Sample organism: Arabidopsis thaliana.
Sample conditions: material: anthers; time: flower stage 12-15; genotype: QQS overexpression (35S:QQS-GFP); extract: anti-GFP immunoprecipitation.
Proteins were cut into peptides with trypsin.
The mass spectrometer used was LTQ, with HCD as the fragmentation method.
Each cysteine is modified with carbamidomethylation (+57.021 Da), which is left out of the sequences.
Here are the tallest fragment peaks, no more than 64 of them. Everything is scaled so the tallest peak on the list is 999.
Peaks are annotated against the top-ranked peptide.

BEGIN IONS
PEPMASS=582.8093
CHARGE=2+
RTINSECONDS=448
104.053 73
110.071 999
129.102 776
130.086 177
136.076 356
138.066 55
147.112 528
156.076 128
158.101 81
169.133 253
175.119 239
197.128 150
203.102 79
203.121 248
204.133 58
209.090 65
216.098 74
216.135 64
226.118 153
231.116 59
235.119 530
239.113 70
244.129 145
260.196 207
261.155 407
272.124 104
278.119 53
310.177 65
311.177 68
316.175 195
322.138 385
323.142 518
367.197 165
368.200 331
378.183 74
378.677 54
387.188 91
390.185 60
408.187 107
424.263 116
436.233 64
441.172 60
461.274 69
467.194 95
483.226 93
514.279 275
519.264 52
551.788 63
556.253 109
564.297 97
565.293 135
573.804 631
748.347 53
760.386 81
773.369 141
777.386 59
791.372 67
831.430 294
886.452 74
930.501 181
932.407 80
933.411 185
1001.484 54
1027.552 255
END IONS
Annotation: 147.112 y1; 261.155 y2; 461.274 y4; 760.386 y7; 831.430 y8; 930.501 y9; 1027.552 y10; 514.279 y10²⁺; 235.119 b2; 791.372 b8; 129.102 y1-H2O; 130.086 y1-NH3; 244.129 y2-NH3; 316.175 b3-H2O; 773.369 b8-H2O; 387.188 b8-H2O²⁺; 886.452 b9-H2O; 1001.484 b10-NH3; 573.804 p-H2O²⁺; 169.133 int. PV-CO; 197.128 int. PV; 216.098 int. QS; 110.071 H immonium
Candidate: HPVAGNQSINK
ID confidence: near certain
Modifications: none
Precursor mass error: -0.6 ppm
Share of listed intensity explained: 55%
Order not shown by the fragments: G5-Q7